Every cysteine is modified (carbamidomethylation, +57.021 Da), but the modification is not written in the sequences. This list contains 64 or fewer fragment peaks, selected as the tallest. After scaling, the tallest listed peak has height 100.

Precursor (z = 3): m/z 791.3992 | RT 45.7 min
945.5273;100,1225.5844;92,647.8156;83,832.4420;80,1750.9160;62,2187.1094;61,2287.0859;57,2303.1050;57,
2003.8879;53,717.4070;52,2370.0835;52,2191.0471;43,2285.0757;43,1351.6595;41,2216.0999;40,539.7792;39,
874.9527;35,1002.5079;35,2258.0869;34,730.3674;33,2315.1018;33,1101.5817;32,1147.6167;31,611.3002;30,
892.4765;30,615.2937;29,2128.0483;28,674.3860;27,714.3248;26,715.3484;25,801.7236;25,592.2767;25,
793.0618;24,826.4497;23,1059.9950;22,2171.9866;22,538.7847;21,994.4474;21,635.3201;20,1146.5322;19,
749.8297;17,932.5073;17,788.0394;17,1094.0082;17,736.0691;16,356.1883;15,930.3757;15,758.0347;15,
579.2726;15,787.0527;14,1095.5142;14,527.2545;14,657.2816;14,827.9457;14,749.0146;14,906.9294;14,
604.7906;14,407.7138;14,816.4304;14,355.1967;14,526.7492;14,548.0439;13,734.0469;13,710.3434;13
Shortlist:
- LMQTHPALWM[Oxidation]AMIDTADIVAK, probability 90%
Precursor mass error: +0.8 ppm | Matched intensity: 34% | Cleavages seen: 9 of 20 | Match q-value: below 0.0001 | From protein: acetyl-CoA C-acyltransferase (CCNA_03575, A0A0H3CFB3) | Location: 139-159 | Organism: Caulobacter vibrioides | Measured neutral mass: 2371.176 Da | Residues whose order the peaks leave open: L1-M2, Q3-H5, P6-L8, T15-K21
Peak labels: 717.4070 y7; 832.4420 y8 +D; 945.5273 y9 +I; 538.7847 y10²⁺ +M; 1147.6167 y11 +A; 647.8156 y12²⁺ +M[Oxidation]; 2128.0483 y19; 611.3002 b5; 892.4765 b8 +PAL; 539.7792 b9²⁺ +W; 1225.5844 b10 +M[Oxidation]; 714.3248 b12²⁺ +AM; 407.7138 y8-H2O²⁺; 604.7906 b10-NH3²⁺; 615.2937 int PALWM[Oxidation]

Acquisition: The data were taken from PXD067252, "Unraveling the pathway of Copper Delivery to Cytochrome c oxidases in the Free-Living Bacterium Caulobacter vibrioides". Sample: Caulobacter vibrioides NA1000. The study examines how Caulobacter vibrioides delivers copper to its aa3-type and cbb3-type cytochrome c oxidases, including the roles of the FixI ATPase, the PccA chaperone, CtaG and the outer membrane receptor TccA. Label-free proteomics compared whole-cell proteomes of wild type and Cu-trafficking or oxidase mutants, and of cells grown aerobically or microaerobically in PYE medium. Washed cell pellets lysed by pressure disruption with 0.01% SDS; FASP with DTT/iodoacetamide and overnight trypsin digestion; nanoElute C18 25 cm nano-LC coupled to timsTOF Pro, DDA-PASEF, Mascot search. Sample conditions: strain: NA1000; material: whole cells. Protein cleavage by trypsin. The peptides were measured on timsTOF Pro.